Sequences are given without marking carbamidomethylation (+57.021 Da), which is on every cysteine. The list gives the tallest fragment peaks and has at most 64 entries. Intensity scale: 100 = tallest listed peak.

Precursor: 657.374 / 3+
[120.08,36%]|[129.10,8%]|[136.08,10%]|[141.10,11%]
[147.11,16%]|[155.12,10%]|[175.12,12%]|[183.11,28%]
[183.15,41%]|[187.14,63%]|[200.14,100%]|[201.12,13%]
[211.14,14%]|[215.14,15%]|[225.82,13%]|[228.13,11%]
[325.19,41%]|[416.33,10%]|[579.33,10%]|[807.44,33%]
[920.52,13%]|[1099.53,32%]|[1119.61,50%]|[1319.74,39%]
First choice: NLPLNVTVAQLEVEFKR (confidence 99%)
Formula: C89H148N24O26 | Intensity explained: 70% | Bonds covered: 8 of 16 | Source protein: NTF2 domain-containing protein (LOC101259102, A0A3Q7FX67) | Location: 304-320 | Residues the ladder does not order: N1-L2, L4-V6, T7-V8, A9-Q10, E12-V13, E14-K16
Peaks accounted for:
200.14  a2
1119.61  y9
325.19  b3
183.15  internal LP-CO
1319.74  y11
120.08  Imm-F
807.44  y6
183.11  internal VT-H2O
211.14  internal LP
920.52  y7
201.12  internal VT
175.12  y1
228.13  b2
579.33  y4

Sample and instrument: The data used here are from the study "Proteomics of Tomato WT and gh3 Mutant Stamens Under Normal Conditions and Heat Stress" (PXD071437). Species of origin: Solanum lycopersicum. Stamens ground, lysed in SDT buffer, FASP tryptic digestion, nano-UPLC coupled to Q Exactive Plus orbitrap mass spectrometer. Recorded for this sample: strain: Micro-Tom; material: stamens from 10 mm floral buds. The peptides result from digestion with trypsin.